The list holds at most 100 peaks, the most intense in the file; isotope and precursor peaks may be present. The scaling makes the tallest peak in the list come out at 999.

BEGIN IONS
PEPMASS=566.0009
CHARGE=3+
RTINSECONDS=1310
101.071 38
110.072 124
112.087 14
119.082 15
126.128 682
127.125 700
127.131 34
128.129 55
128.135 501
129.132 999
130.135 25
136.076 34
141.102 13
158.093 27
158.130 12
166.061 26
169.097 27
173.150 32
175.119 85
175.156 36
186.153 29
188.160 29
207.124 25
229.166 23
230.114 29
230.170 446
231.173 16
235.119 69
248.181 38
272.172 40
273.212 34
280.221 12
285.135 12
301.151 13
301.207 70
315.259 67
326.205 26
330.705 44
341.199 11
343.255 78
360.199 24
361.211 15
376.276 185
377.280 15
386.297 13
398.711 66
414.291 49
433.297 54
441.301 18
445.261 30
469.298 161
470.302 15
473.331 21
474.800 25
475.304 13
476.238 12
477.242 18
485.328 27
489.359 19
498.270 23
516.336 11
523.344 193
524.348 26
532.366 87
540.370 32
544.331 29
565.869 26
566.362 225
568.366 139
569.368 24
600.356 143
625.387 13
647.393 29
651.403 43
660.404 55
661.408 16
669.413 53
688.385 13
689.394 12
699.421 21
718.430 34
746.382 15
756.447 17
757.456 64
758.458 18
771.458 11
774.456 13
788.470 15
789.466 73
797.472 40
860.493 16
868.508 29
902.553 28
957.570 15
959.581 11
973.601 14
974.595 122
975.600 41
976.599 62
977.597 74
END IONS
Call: [+229.1629]-APAVTQAAPHFK[+229.1629]
Reliability: near certain
Also possible: none
Modifications: a TMT 6/10/11-plex tag on the N-terminus and a TMT 6/10/11-plex tag on K12 | Elemental formula: C73[13C]8H128N18[15N]2O19 | Precursor mass error: -3.8 ppm | Explained intensity: 67% | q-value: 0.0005 | Protein: Thioredoxin-dependent peroxide reductase, mitochondrial (prdx3, Q5BJB9) | Location: 57-68 | Taxon: Danio rerio | Specificity: one end was not made by the enzyme | Order taken from the database: P2-A3
Assigned peaks: 129.132 is tag reporter; 127.125 is tag reporter; 126.128 is tag reporter; 128.135 is tag reporter; 230.170 is intact tag; 523.344 is y2; 376.276 is y1; 469.298 is b3; 568.366 is b4; 110.072 is H immonium; 301.207 is b1; 757.456 is y4; 128.129 is tag reporter; 660.404 is y3; 669.413 is b5; 330.705 is y3^2; 651.403 is b5-H2O; 797.472 is b6; 101.071 is Q immonium; 127.131 is tag reporter; 273.212 is a1; 540.370 is a4; 868.508 is b7; 524.348 is y2 13C; 130.135 is tag reporter; 569.368 is b4 13C; 758.458 is y4 13C; 441.301 is a3; 661.408 is y3 13C; 231.173 is intact tag 13C; 377.280 is y1 13C; 470.302 is b3 13C; 301.151 is TQA internal

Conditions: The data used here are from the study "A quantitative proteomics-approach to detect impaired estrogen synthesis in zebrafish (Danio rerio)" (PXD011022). Sample source (organism): Danio rerio. Sample conditions: material: testis; time: 21 days exposure. The protease used was trypsin. The spectra were recorded on Q Exactive.